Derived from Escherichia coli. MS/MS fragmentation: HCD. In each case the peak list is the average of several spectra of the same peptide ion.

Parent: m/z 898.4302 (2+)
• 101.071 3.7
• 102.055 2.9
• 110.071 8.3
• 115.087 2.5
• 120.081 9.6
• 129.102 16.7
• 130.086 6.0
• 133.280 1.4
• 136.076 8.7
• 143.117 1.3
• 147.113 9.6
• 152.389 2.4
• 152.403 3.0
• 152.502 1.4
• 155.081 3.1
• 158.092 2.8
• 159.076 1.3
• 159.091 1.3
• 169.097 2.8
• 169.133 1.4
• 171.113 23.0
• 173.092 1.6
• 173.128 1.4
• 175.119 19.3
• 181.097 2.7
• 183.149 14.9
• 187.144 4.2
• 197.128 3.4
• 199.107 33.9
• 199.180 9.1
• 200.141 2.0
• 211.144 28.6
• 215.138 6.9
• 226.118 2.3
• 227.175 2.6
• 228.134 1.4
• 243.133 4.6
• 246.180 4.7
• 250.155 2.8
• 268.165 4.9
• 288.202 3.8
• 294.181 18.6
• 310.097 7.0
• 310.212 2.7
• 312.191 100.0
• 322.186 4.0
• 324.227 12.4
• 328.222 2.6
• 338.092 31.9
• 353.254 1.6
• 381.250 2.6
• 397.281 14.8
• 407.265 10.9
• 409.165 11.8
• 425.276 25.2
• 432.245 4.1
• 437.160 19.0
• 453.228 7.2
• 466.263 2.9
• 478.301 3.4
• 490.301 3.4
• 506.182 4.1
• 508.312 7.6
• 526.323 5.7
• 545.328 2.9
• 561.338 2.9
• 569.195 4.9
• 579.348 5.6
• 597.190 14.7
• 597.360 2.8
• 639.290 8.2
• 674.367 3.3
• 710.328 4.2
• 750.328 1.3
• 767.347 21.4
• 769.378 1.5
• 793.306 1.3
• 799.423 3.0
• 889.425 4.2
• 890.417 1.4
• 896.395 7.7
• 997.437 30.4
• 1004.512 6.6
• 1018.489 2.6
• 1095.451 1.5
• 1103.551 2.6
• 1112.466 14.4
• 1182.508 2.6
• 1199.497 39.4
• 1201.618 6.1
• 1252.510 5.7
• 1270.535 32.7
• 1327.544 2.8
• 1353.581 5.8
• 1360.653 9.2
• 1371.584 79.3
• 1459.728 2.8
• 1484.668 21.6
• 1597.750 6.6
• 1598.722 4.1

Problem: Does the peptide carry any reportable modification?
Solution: No reportable modification.

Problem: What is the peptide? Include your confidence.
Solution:
1. TPLITASDTEGAGEMFR [99%]

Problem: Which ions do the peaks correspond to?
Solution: Imm-E at 102.055 | Imm-F at 120.081 | int TA-H2O at 155.081 | y1-NH3 at 158.092 | int AS at 159.076 | a2 at 171.113 | int TA at 173.092 | y1 at 175.119 | b2-H2O at 181.097 | int PL-CO at 183.149 | int IT-CO at 187.144 | int IT-H2O at 197.128 | b2 at 199.107 | int LI-CO at 199.180 | int PL at 211.144 | int IT at 215.138 | int LI at 227.175 | b3-H2O at 294.181 | int LIT-H2O at 310.212 | b3 at 312.191 | y2 at 322.186 | int PLI at 324.227 | int LIT at 328.222 | a4 at 397.281 | b4-H2O at 407.265 | b4 at 425.276 | y3 at 453.228 | b5-H2O at 508.312 | b5 at 526.323 | b6-H2O at 579.348 | b6 at 597.360 | y5 at 639.290 | y6 at 710.328 | y7-NH3 at 750.328 | y7 at 767.347 | b8 at 799.423 | p-H2O++ at 889.425 | y8 at 896.395 | y9 at 997.437 | y10 at 1112.466 | y11 at 1199.497 | y12 at 1270.535 | y13-H2O at 1353.581 | y13 at 1371.584 | y14 at 1484.668 | y15 at 1597.750

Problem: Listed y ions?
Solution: y1, y2, y3, y5, y6, y7, y8, y9, y10, y11, y12, y13, y14 and y15.

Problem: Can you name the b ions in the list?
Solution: b2, b3, b4, b5, b6 and b8.

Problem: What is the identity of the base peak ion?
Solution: m/z 312.191 is due to b3, that is, the first 3 residues (TPL), charge 1+.

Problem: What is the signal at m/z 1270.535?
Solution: Ion: y12. m/z: 1270.535. Corresponds to the last 12 residues (ASDTEGAGEMFR), charge 1+.